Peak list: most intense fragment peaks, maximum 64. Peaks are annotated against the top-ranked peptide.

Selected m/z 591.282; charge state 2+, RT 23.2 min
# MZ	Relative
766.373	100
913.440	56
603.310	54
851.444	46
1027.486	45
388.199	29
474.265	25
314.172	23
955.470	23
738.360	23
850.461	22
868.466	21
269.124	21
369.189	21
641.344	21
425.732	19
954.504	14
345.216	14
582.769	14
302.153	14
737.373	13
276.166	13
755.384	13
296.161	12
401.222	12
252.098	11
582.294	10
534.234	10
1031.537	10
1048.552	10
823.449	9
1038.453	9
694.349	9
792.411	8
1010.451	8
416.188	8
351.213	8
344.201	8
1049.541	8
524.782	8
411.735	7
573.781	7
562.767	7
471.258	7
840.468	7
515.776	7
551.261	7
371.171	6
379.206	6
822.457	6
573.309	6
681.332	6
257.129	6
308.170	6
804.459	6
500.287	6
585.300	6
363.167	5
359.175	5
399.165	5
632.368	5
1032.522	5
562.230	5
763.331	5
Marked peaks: b3-NH3+ at 252.098, b3+ at 269.124, y5++ at 302.153, a4+ at 388.199, b4-NH3+ at 399.165, b4+ at 416.188, y4+ at 474.265, b5-NH3+ at 562.230, y9++ at 562.767, parent-NH3++ at 582.769, y5-H2O+ at 585.300, y5+ at 603.310, y6+ at 766.373, y7+ at 913.440, y8-NH3+ at 1010.451, y8+ at 1027.486
Top hit: GPNFYEEIGR
Confidence: 99%
Modifications: none | Calculated mass: 1180.5513 Da | Bond coverage: 6 of 9 | Protein match: General stress protein GsiB (MXAN_3850, Q1D5P1) | Protein's organism: Myxococcus xanthus | Neutral mass: 1180.549 Da

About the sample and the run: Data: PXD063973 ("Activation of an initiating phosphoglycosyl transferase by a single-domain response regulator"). The biological source of the sample is Myxococcus xanthus DK 1622. The enzyme used for digestion was trypsin. The fragmentation method was HCD, and the measurements were made on Orbitrap Exploris 480.